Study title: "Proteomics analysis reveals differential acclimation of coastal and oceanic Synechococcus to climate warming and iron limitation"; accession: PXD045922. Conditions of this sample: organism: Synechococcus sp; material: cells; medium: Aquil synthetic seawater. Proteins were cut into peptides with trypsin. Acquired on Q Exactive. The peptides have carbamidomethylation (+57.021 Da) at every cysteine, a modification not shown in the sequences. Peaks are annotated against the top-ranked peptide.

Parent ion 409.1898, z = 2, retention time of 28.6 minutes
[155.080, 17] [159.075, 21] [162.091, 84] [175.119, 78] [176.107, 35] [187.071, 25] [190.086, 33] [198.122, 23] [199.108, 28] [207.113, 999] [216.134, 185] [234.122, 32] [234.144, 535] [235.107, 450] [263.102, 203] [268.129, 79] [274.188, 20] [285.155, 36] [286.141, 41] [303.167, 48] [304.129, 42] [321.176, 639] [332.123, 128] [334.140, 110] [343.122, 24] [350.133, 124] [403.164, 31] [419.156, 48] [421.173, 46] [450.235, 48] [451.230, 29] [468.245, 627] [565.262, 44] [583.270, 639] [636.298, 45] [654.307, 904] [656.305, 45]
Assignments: a2+ 207.113, y6+ 654.307, y3+ 321.176, y5+ 583.270, y4+ 468.245, y2+ 234.144, b2+ 235.107, internal DF 263.102, y2-H2O+ 216.134, b3-H2O+ 332.123, b3+ 350.133, internal ADF 334.140, y3-H2O+ 303.167, y4-H2O+ 450.235, internal ADFS 421.173, y6-H2O+ 636.298, y5-H2O+ 565.262, internal AD 187.071, internal AD-CO 159.075
Proposed peptide: YADFSSK (0.99)
Modified residues: none
Molecular formula: C37H52N8O13
Cleavages seen: 5 of 6
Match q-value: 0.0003
Neutral mass: 816.365 Da
Residues whose order the peaks leave open: S6-K7